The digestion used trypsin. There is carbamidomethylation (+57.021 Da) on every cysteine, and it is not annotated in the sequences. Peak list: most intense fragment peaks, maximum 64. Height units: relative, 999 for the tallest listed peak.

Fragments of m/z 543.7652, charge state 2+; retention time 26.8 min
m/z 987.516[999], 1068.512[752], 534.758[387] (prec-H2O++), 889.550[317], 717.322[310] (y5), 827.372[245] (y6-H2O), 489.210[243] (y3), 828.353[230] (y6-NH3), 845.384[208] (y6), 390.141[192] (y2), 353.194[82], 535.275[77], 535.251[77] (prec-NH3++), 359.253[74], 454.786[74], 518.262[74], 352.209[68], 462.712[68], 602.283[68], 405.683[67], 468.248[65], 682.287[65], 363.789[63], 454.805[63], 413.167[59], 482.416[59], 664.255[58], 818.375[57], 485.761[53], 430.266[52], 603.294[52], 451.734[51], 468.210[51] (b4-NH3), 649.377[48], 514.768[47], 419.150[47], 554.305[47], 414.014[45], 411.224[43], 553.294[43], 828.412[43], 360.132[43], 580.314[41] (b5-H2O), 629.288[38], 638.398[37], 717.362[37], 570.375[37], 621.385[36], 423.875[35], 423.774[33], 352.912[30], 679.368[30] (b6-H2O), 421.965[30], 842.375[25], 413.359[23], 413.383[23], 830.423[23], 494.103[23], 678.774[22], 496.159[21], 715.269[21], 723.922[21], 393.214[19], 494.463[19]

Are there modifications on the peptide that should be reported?
Yes, phosphorylation on Y7.

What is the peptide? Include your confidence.
QLQDIVY(+79.97)K (confidence 99%)

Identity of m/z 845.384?
For m/z 845.384, the assignment is y6: the last 6 residues (QDIVYK), charge 1+.

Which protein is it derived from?
Polycomb group RING finger protein 6 (PCGF6, Q9BYE7), residues 190 to 197.

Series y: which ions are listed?
y2, y3, y5 and y6.

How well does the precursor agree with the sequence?
With a calculated m/z of 543.7652, the error comes to 0.0 ppm.